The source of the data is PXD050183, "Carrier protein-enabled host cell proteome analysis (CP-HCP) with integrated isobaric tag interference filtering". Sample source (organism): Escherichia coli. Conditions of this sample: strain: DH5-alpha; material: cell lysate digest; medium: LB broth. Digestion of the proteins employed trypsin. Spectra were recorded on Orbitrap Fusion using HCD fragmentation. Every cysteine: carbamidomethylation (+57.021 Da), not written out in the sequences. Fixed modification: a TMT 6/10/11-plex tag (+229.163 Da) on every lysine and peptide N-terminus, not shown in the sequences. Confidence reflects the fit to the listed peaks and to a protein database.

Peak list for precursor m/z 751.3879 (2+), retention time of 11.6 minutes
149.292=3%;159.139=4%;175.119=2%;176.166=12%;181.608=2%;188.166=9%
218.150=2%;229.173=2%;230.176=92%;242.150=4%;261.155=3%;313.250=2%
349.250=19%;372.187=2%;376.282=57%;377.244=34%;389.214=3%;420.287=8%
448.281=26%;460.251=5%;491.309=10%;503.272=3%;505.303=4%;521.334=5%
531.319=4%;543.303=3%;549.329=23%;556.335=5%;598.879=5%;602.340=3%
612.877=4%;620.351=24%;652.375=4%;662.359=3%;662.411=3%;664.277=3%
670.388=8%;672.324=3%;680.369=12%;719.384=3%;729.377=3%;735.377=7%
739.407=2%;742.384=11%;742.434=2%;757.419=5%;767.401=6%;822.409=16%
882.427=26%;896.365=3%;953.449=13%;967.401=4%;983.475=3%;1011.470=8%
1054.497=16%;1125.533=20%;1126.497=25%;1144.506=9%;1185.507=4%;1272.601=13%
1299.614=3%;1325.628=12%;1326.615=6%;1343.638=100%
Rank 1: FATMSDEDK
Certainty: 99%
Modified residues: only the fixed ones
Chemical formula: C59[13C]8H106N12[15N]2O22S
Explained intensity: 52%
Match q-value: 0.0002
Residues whose order the peaks leave open: none
Assigned peaks: 376.282 (y1); 377.244 (b1); 882.427 (b6); 448.281 (b2); 1126.497 (b8); 620.351 (y3); 549.329 (b3); 1125.533 (y8); 349.250 (a1); 822.409 (y5); 1054.497 (y7); 953.449 (y6); 680.369 (b4); 742.384 (p-H2O^2); 491.309 (y2); 420.287 (a2); 1011.470 (b7); 735.377 (y4); 767.401 (b5); 521.334 (a3); 652.375 (a4); 531.319 (b3-H2O); 662.359 (b4-H2O); 602.340 (y3-H2O); 983.475 (a7); 739.407 (a5)